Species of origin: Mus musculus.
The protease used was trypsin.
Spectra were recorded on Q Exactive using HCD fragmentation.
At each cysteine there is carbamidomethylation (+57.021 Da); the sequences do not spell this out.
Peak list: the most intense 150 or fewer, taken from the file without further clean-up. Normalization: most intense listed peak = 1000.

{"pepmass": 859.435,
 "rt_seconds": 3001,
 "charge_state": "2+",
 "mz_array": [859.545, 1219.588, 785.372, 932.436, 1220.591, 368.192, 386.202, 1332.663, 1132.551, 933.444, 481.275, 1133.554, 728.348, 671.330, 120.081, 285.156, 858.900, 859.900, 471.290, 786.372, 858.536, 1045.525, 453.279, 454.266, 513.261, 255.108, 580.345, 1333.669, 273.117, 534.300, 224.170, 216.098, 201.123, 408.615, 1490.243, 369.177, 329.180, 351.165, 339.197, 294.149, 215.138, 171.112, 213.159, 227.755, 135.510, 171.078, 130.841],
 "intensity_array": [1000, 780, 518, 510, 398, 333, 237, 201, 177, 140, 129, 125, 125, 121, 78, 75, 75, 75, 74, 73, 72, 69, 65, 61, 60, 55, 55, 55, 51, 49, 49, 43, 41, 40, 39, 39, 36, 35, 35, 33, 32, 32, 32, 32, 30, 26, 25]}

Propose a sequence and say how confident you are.
1. LGNTISSLFGGGTSSDAK(+6.02), 0.99

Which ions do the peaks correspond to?
imm. F 120.081
b2+ 171.112
internal-IS 201.123
internal-TI 215.138
internal-NT 216.098
y2+ 224.170
internal-GNT-H2O 255.108
internal-GNT 273.117
b3+ 285.156
internal-NTI 329.180
y3+ 339.197
b4-H2O+ 368.192
b4-NH3+ 369.177
b4+ 386.202
b5-H2O+ 481.275
y5+ 513.261
y7+ 671.330
y8+ 728.348
y9+ 785.372
y9+ M+1 786.372
y10+ 932.436
y10+ M+1 933.444
y11+ 1045.525
y12+ 1132.551
y12+ M+1 1133.554
y13+ 1219.588
y13+ M+1 1220.591
y14+ 1332.663
y14+ M+1 1333.669

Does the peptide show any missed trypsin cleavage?
It has none.